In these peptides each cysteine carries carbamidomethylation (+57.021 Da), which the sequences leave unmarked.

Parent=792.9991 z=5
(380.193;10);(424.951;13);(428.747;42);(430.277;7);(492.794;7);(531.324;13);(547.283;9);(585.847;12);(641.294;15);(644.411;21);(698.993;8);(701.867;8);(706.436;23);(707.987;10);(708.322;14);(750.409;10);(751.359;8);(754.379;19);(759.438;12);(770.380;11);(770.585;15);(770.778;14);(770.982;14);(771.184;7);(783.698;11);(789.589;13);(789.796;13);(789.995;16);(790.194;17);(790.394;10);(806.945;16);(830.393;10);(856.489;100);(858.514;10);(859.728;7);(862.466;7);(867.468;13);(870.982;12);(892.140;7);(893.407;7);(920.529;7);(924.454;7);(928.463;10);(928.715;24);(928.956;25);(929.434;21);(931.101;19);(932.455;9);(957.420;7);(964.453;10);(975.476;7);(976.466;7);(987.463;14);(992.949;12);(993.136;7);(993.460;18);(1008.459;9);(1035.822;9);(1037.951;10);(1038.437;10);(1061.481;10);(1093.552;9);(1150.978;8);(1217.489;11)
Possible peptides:
1) LHEEEIQELQAQIQEQHVQIDVDVSKPDLTAALR plus a potassium ion in place of a proton (+37.956 Da), site not determined [40%]
2) something unlisted [60%]
What each peak is: 856.489 (y8); 428.747 (y8++); 644.411 (y6); 931.101 (b23+++); 790.194 (parent-NH3^5 M+3); 806.945 (y15++); 789.995 (parent-NH3^5 M+2); 770.585 (y33^5 M+1); 708.322 (b17+++ M+1); 531.324 (y5); 789.589 (parent-NH3^5); 789.796 (parent-NH3^5 M+1); 870.982 (y16++); 992.949 (b16++); 585.847 (y11++); 759.438 (y7); 770.380 (y33^5); 783.698 (b19+++); 1061.481 (b17++); 707.987 (b17+++); 750.409 (y14++); 380.193 (b3); 1035.822 (b26+++); 1008.459 (b8); 751.359 (b6); 993.136 (b25+++); 859.728 (b21+++); 492.794 (y9++); 862.466 (y16-NH3++); 430.277 (y4)

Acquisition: The sample originates from Homo sapiens. Sample details: strain: MiaPaCa-2; material: cell lysate immunoprecipitate; genotype: Flag-NUPR1 overexpression; treatment: glucose starvation; time: 24 h; extract: anti-Flag immunoprecipitation. The peptides result from digestion with trypsin. Spectra from Q Exactive Plus, fragmentation method HCD.